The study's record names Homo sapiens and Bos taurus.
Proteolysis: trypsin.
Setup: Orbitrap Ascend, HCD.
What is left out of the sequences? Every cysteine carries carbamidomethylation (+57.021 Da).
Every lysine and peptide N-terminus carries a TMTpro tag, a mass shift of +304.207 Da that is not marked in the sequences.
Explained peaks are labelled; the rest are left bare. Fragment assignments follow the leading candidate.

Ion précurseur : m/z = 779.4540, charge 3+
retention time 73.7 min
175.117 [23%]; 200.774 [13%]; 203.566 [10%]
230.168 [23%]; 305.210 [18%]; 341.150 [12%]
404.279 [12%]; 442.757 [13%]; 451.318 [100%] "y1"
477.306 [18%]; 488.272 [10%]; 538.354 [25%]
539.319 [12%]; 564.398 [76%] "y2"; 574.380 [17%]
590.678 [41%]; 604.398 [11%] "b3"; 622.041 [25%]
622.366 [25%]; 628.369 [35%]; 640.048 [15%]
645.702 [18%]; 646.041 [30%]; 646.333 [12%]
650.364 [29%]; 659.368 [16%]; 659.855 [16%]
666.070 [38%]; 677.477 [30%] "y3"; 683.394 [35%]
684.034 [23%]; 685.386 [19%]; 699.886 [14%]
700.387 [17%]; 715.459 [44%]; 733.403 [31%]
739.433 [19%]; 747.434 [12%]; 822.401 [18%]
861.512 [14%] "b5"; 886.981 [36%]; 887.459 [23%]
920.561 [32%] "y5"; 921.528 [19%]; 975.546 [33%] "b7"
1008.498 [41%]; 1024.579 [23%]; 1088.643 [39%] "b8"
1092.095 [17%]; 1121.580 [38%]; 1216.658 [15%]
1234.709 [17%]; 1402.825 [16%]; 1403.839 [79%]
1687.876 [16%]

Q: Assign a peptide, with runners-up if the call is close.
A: SVIEQGGIQTVDQLIK
Estimated confidence: 99%

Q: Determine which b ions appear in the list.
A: b3, b5, b7 and b8.